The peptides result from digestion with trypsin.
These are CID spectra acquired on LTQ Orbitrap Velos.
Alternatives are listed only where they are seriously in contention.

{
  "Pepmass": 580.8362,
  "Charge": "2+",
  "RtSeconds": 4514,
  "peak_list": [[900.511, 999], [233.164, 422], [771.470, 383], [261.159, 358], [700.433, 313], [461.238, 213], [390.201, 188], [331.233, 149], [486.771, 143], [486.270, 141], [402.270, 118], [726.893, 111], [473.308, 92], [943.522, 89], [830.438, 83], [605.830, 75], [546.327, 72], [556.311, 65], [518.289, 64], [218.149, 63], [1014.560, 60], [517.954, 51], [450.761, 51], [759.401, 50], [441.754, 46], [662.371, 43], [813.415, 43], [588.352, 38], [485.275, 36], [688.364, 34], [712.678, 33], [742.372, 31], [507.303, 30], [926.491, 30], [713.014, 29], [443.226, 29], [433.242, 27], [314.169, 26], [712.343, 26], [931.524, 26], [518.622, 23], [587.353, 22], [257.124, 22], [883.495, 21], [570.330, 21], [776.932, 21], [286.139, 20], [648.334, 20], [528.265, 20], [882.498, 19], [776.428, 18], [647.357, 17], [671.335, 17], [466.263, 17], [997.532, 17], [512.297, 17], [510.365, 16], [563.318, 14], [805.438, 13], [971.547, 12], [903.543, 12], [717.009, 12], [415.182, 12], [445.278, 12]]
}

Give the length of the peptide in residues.
11 residues long.

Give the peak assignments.
- 218.15: y2
- 331.23: y3
- 402.27: y4
- 473.31: y5
- 587.35: y6
- 700.43: y7
- 771.47: y8
- 900.51: y9
- 450.76: y9(2+)
- 507.30: y10(2+)
- 261.16: b2
- 390.20: b3
- 461.24: b4
- 688.36: b6
- 759.40: b7
- 830.44: b8
- 943.52: b9
- 1014.56: b10
- 882.50: y9-H2O
- 441.75: y9-H2O(2+)
- 443.23: b4-H2O
- 556.31: b5-H2O
- 671.34: b6-NH3
- 742.37: b7-NH3
- 813.42: b8-NH3
- 926.49: b9-NH3
- 997.53: b10-NH3
- 233.16: a2
- 433.24: a4
- 257.12: internal-NAA
- 314.17: internal-LEA

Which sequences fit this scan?
FLEALNAALAK
Certainty: 0.99

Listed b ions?
b2, b3, b4, b6, b7, b8, b9 and b10.

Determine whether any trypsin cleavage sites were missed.
None.